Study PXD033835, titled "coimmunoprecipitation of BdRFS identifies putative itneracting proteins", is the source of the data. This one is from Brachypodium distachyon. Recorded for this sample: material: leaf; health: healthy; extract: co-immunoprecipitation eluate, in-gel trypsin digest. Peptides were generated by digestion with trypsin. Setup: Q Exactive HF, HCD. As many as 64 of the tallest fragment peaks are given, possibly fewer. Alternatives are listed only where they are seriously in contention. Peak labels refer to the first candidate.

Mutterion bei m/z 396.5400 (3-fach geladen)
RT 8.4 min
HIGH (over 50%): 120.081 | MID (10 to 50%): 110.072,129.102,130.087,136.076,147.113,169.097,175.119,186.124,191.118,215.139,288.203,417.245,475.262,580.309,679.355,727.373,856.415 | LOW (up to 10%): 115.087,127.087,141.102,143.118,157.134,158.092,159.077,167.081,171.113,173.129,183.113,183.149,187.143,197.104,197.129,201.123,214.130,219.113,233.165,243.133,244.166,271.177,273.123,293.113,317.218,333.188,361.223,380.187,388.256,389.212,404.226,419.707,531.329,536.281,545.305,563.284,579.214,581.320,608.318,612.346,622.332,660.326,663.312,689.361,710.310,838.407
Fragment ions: y1 +K (147.113); y3 +GI (317.218); y4 +A (388.256); y6 +SH (612.346); y7 +D (727.373); y8 +E (856.415); b2 +AF (219.113); y1-H2O (129.102); y1-NH3 (130.087); y8-H2O (838.407); y8-H2O++ (419.707); a2 (191.118); imm H (110.072); imm F (120.081)
Interpretation: AFIEDSHAGIK 0.99
Molecular formula: C53H82N14O17
Theoretical neutral mass: 1186.5982 Da
Precursor mass error: -0.1 ppm
Share of listed intensity explained: 40%
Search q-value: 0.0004
Taxon: Brachypodium distachyon
Measured neutral mass: 1186.598 Da
Order not fixed by the main ion series: A1-F2, S6-H7, G9-I10